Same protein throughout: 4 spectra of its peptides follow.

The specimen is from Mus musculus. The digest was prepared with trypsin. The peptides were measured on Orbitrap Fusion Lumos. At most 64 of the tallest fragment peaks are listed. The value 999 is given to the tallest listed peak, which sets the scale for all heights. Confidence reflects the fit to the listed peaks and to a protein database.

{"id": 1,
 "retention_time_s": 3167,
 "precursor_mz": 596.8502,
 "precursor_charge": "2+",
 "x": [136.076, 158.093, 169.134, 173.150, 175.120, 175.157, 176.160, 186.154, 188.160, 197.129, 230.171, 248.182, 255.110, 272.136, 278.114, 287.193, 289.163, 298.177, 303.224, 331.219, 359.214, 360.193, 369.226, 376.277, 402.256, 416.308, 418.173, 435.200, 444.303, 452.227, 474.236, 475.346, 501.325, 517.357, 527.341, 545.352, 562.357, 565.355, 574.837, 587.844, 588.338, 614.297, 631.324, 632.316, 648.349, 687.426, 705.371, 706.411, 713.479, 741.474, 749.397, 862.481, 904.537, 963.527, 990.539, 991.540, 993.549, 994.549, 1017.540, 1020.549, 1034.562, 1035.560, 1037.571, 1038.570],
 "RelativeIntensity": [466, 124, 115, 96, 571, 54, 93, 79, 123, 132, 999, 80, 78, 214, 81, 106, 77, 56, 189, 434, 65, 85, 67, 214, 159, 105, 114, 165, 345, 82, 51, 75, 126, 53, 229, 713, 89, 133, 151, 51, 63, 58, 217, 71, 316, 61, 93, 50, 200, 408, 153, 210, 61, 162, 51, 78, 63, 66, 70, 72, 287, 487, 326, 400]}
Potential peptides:
1. [+229.1629]-TITPVYNR - 0.99
Peak identities: 230.171 is whole tag; 545.352 is b3; 175.120 is y1; 136.076 is imm(Y); 331.219 is b1; 741.474 is b5; 444.303 is b2; 648.349 is y5; 527.341 is b3-H2O; 631.324 is y5-NH3; 272.136 is y2-NH3; 862.481 is y7; 713.479 is a5; 303.224 is a1; 435.200 is y3-NH3; 749.397 is y6; 197.129 is int. PV; 158.093 is y1-NH3; 169.134 is int. PV-CO; 416.308 is a2; 360.193 is int. PVY; 452.227 is y3; 278.114 is int. YN; 289.163 is y2; 588.338 is prec-NH3++; 904.537 is b6; 298.177 is int. TPV; 517.357 is a3; 587.844 is prec-H2O++; 474.236 is int. PVYN

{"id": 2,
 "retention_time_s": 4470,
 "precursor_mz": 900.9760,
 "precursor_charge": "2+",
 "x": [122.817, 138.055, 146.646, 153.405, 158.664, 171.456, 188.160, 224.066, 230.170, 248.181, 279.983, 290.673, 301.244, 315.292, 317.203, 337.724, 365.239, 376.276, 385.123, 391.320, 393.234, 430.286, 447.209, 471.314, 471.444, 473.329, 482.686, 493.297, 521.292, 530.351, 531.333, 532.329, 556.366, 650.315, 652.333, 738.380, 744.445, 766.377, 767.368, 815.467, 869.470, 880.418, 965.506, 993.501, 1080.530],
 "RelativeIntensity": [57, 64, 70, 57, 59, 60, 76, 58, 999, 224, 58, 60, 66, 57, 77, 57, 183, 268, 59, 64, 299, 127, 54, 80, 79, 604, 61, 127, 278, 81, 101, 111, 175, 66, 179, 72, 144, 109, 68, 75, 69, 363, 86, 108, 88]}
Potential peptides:
1. [+229.1629]-YQMNNISTM[+15.9949]PK[+229.1629] - 0.99
Peak identities: 230.170 is whole tag; 473.329 is y2; 880.418 is b5; 393.234 is b1; 521.292 is b2; 376.276 is y1; 365.239 is a1; 652.333 is b3; 556.366 is y3-CH4SO; 744.445 is y5-CH4SO; 493.297 is a2; 766.377 is b4; 993.501 is b6; 1080.530 is b7; 965.506 is a6; 738.380 is a4

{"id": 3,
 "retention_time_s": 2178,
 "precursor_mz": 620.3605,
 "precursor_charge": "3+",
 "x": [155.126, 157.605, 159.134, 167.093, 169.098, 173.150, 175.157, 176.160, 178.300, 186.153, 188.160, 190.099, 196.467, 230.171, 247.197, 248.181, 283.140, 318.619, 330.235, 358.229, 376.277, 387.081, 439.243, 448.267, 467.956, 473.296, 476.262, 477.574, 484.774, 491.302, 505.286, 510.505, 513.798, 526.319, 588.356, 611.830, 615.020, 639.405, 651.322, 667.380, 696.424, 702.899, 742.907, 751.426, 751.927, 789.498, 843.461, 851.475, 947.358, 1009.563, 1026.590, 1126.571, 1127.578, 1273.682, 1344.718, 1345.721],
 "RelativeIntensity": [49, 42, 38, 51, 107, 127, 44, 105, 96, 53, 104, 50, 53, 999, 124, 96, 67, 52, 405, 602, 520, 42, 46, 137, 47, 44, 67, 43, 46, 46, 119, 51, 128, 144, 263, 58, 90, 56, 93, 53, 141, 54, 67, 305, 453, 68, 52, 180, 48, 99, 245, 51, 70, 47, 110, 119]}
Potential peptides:
1. [+229.1629]-QPALGHPGQRPDK[+229.1629] - 0.99
Peak identities: 230.171 is whole tag; 358.229 is b1; 376.277 is y1; 751.927 is y12++ iso1; 330.235 is a1; 751.426 is y12++; 588.356 is y3; 1026.590 is y7; 526.319 is b3; 696.424 is b5; 513.798 is y7++; 505.286 is y7-NH3++; 169.098 is int. PA; 1009.563 is y7-NH3; 651.322 is int. PGQRPD; 742.907 is y12-NH3++; 476.262 is int. PALGH; 283.140 is int. PGQ; 639.405 is b4; 702.899 is y11++; 667.380 is y10++; 439.243 is int. PGQR; 491.302 is y2; 473.296 is y2-H2O

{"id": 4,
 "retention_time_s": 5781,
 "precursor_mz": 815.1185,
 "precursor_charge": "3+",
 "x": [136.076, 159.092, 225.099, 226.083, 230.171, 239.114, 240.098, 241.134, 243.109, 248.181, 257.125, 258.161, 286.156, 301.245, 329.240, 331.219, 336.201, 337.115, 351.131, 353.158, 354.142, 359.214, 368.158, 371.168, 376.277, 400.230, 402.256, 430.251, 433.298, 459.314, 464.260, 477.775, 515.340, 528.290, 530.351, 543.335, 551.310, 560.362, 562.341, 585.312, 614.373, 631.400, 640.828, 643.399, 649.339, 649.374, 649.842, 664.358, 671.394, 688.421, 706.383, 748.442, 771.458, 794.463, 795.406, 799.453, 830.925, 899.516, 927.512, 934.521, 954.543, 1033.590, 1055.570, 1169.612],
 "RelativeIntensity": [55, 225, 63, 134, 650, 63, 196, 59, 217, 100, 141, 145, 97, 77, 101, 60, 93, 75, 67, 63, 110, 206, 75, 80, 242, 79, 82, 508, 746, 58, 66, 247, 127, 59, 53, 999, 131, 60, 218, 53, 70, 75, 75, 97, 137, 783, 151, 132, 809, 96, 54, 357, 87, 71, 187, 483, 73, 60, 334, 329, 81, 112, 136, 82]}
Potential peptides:
1. [+229.1629]-EAIQQQQNQLVWVSEGK[+229.1629] - 0.99
Peak identities: 543.335 is b3; 671.394 is b4; 649.374 is y4; 433.298 is y2; 230.171 is whole tag; 430.251 is b2; 799.453 is b5; 748.442 is y5; 927.512 is b6; 934.521 is y6; 376.277 is y1; 159.092 is imm(W); 562.341 is y3; 243.109 is int. QN; 359.214 is b1; 258.161 is int. VW-CO; 257.125 is int. QQ; 1055.570 is b7; 515.340 is a3; 1033.590 is y7; 643.399 is a4; 286.156 is int. VW; 771.458 is a5; 1169.612 is b8; 402.256 is a2; 371.168 is int. QQN; 899.516 is a6; 331.219 is a1

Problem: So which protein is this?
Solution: Tight junction protein 1 (Tjp1, P39447).